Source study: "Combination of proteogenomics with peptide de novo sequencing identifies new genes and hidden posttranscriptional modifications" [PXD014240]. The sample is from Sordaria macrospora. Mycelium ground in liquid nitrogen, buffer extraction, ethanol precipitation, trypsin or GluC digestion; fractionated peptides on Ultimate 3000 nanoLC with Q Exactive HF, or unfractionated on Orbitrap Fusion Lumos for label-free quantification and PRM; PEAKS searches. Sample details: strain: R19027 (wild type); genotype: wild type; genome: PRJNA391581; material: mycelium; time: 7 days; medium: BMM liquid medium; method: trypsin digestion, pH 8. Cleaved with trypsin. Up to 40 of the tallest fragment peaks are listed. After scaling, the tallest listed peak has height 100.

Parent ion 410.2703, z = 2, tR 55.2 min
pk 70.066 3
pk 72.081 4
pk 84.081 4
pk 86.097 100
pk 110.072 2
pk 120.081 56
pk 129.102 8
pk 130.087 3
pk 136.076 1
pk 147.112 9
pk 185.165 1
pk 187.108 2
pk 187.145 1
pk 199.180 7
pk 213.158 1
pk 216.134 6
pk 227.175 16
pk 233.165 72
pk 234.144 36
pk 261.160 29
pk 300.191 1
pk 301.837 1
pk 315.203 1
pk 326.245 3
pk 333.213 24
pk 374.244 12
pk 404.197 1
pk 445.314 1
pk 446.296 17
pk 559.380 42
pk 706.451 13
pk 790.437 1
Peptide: LFLLVSK (confident)
PTMs: none | Molecular formula: C41H70N8O9 | Explained intensity: 97% | Cleavages seen: 6 of 6 | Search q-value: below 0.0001 | From protein: Nicotinamide riboside kinase 1 (SMACR_06226, A0A8S8ZSS1) | Protein's organism: Sordaria macrospora | Stretches of unproven order: none
Labelled peaks:
86.097,imm. L/I
233.165,a2+
120.081,imm. F
559.380,y5+
234.144,y2+
261.160,b2+
333.213,y3+
446.296,y4+
227.175,int(LL)
706.451,y6+
374.244,b3+
147.112,y1+
129.102,y1-H2O+
199.180,int(LL-CO)
216.134,y2-H2O+
72.081,imm. V
84.081,imm. K-NH3
326.245,int(LLV)
130.087,y1-NH3+
187.108,int(VS)
315.203,y3-H2O+
300.191,int(LVS)
185.165,int(LV-CO)
213.158,int(LV)